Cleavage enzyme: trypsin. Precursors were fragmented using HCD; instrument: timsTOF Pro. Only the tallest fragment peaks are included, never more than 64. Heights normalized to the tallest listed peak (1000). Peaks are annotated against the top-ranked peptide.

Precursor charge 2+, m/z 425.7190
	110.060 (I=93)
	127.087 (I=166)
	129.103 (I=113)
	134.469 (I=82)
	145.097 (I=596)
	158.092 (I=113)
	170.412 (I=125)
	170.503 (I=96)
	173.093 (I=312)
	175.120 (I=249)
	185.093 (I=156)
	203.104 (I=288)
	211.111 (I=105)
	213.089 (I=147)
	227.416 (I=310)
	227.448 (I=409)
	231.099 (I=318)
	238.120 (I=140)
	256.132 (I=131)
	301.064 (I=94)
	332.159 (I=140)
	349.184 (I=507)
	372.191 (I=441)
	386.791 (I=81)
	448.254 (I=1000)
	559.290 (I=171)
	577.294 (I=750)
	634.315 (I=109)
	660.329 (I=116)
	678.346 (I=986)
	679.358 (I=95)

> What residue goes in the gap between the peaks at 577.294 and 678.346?
Subtraction gives 101.052, which matches the residue mass of threonine (T) (101.048).

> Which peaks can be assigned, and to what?
y(1) 175.120, y(3) 349.184, y(4) 448.254, y(5) 577.294, y(6) 678.346, b(2) 173.093, y(1)-NH3 158.092, y(3)-NH3 332.159, y(5)-H2O 559.290, y(6)-H2O 660.329, b(3)-H2O 256.132, a(2) 145.097, internal TT-H2O 185.093, internal TT 203.104, internal TE-H2O 213.089, internal TE 231.099

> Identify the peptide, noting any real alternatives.
ATTEVSSR, 99%

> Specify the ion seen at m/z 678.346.
The ion y(6) accounts for m/z 678.346: the last 6 residues (TEVSSR), charge 1+.

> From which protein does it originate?
MAD2L1-binding protein (MAD2L1BP, Q15013), residues 115 to 122.

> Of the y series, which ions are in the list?
y1, y3, y4, y5 and y6.

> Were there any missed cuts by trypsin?
None present.